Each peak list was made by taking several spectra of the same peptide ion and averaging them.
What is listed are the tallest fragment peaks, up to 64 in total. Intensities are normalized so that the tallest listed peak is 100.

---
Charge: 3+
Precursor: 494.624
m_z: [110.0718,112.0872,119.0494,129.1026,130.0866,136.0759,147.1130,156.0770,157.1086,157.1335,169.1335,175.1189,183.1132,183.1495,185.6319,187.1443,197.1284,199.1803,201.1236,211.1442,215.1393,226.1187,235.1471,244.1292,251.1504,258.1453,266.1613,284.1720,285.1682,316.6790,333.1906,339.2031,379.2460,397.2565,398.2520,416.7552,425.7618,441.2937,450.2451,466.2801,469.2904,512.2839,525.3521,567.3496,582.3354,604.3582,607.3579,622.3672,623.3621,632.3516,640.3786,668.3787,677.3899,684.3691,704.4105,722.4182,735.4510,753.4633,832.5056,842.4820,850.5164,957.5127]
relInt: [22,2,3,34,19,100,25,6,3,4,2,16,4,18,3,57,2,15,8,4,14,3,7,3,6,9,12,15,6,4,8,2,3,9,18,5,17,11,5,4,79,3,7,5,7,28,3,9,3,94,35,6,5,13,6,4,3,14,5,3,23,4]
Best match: RQLAYPIN(deam)KLHK
Assignment confidence: confident
Monoisotopic mass: 1480.8514 Da
Share of listed intensity explained: 74%
Taxon: Escherichia coli
Order not fixed by the main ion series: R1-Q2
Annotated peaks: {"H immonium": 110.0718, "R-NH3 immonium": 112.0872, "y1-H2O+": 129.1026, "y1-NH3+": 130.0866, "Y immonium": 136.0759, "y1+": 147.1130, "int. PI-CO": 183.1495, "int. PI": 211.1442, "b4++": 235.1471, "int. N(deam)K": 244.1292, "int. LH": 251.1504, "y2-H2O+": 266.1613, "y2+": 284.1720, "b2+": 285.1682, "b5++": 316.6790, "y3-H2O+": 379.2460, "y3+": 397.2565, "b3+": 398.2520, "y7++": 425.7618, "a4+": 441.2937, "b4+": 469.2904, "y4+": 525.3521, "int. PIN(deam)KL": 567.3496, "a5+": 604.3582, "b5+": 632.3516, "y5+": 640.3786, "b11++": 668.3787, "int. PIN(deam)KLH": 704.4105, "y6+": 753.4633, "b7+": 842.4820, "y7+": 850.5164, "b8+": 957.5127}

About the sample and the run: The biological material was derived from Escherichia coli. Ions fragmented via HCD.